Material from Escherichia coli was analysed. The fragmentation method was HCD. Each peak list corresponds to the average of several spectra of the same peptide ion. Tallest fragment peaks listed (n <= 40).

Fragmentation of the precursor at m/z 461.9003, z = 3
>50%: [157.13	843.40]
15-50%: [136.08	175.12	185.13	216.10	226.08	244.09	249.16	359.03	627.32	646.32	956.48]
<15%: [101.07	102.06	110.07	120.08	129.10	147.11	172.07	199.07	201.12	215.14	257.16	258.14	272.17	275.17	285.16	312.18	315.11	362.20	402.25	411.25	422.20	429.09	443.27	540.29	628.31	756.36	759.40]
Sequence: AINEISESEVHR
Confidence: 0.99
Alternatives: none in contention
PTMs: none
Molecular formula: C57H94N18O22
Monoisotopic mass: 1382.6790 Da
Intensity explained: 56%
Bonds covered: 8 of 11
Protein: Uncharacterized protein YodD (yodD, P64519)
Position in protein: 25-36
Species: Escherichia coli
Order not shown by the fragments: A1-I2, N3-E4, V10-H11
Peak identities: {"Imm-E": 102.06, "Imm-H": 110.07, "a2": 157.13, "y1": 175.12, "b2": 185.13, "int. IS": 201.12, "int. NE-CO": 216.10, "int. NE-H2O": 226.08, "int. NE": 244.09, "y3": 411.25, "y7(2+)": 422.20, "y4": 540.29, "y5": 627.32, "y6": 756.36, "y7": 843.40, "y8": 956.48}